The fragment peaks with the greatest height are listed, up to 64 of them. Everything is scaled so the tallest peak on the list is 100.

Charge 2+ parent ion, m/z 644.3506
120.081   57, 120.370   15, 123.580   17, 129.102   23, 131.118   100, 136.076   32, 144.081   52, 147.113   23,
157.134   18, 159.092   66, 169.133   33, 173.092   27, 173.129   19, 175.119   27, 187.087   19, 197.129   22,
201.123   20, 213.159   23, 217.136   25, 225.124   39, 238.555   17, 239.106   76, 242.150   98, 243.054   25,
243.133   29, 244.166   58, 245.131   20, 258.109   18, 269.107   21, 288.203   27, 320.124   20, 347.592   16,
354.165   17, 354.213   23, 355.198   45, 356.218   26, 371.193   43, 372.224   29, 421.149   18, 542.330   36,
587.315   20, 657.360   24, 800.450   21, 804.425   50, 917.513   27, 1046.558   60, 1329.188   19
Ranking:
1. LQEIFDGIQPK | 0.99
Calculated monoisotopic mass: 1286.6871 Da | Precursor mass error: -0.3 ppm | Matched intensity: 44% | Bond coverage: 8 of 10 | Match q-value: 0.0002 | Protein's organism: Homo sapiens | Neutral mass: 1286.687 Da | Termini: one end was not made by the enzyme | Order not shown by the fragments: L1-Q2, G7-I8
Peak assignments: 120.081 immonium F | 129.102 y(1)-H2O | 147.113 y(1) | 225.124 b(2)-NH3 | 242.150 b(2) | 244.166 y(2) | 320.124 int FDG | 354.165 b(3)-NH3 | 354.213 y(3)-H2O | 355.198 y(3)-NH3 | 371.193 b(3) | 372.224 y(3) | 542.330 y(5) | 657.360 y(6) | 804.425 y(7) | 917.513 y(8) | 1046.558 y(9)

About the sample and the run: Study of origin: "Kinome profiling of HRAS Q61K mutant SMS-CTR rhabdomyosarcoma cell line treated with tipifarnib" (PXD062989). The sample under study is from Homo sapiens. Cell lysates (1 mg protein) enriched on multiplexed kinase inhibitor beads, eluted, reduced/alkylated, trypsin digested, C18 desalted; 120-min nanoLC gradient on 25 cm EASY-Spray C18, Orbitrap Exploris 480 DDA HCD. Sample details: strain: SMS-CTR; material: rhabdomyosarcoma cell line; genotype: HRAS Q61K mutant; extract: multiplexed kinase inhibitor bead enrichment. Digestion of the proteins employed trypsin. MS/MS fragmentation: HCD.